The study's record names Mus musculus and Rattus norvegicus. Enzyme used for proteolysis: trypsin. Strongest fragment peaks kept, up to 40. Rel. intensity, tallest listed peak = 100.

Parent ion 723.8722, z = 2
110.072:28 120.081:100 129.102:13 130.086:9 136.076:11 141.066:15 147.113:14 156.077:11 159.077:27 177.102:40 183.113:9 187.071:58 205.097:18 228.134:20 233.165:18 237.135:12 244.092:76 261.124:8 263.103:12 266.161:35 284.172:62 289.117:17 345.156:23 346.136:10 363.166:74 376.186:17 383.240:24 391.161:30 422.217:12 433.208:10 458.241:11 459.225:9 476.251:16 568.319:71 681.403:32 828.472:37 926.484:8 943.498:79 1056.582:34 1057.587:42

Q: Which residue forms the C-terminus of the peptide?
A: K = lysine.

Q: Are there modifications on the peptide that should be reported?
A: Nope.

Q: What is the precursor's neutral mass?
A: With 1.00728 as the proton mass, (m/z − 1.00728) × 2 = 1445.730 Da.

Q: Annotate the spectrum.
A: 147.113: y1 | 284.172: y2 | 383.240: y3 | 568.319: y5 | 681.403: y6 | 828.472: y7 | 943.498: y8 | 1056.582: y9 | 187.071: b2 | 244.092: b3 | 391.161: b4 | 129.102: y1-H2O | 130.086: y1-NH3 | 266.161: y2-H2O | 159.077: a2 | 363.166: a4 | 177.102: int GF-CO | 205.097: int GF | 228.134: int QV | 237.135: int VH | 263.103: int DF | 376.186: int FID | 422.217: int GQVH | 433.208: int GFID | 110.072: H immonium | 120.081: F immonium | 1057.587: y9 13C

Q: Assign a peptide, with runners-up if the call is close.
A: GEGFIDFIGQVHK
Reliability: 99%
Next best: none in contention

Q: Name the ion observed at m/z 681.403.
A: The m/z 681.403 peak is y6, meaning the last 6 residues (IGQVHK), charge 1+.